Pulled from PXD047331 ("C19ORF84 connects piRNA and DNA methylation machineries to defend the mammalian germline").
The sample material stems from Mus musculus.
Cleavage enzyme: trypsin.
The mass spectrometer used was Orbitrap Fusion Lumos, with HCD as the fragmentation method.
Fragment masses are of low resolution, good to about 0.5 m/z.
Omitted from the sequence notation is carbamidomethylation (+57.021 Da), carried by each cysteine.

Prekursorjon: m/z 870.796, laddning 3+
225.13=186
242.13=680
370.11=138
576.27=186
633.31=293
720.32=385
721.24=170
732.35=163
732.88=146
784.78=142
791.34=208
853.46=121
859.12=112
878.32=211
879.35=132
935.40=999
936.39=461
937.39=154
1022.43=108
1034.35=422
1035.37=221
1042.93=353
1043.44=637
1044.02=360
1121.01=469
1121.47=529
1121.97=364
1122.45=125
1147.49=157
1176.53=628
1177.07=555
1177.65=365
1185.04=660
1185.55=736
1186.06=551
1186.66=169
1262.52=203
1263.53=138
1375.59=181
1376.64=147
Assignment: LQQGVSTTVAHLLDLVGSASGPGGW[+3.9949]R
Posterior probability: 85%
Lower-ranked matches: something unlisted (confidence 15%)
Modified residues: oxidation to kynurenine on W25; Molecular formula: C113H184N34O37; Intensity explained: 58%; Bonds covered: 13 of 25; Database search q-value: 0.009; Organism: Mus musculus; Order not shown by the fragments: L1-Q2, G4-V5, S6-L12, P22-R26
Fragment matches:
225.13  b2-NH3
242.13  b2
370.11  b3
576.27  y5
633.31  y6
720.32  y7
721.24  y7 13C
732.35  b14++
791.34  y8
878.32  y9
879.35  y9 13C
935.40  y10
936.39  y10 13C
1034.35  y11
1035.37  y11 13C
1043.44  y21++
1121.47  y23++
1147.49  y12
1185.55  y24++
1262.52  y13
1263.53  y13 13C
1375.59  y14
1376.64  y14 13C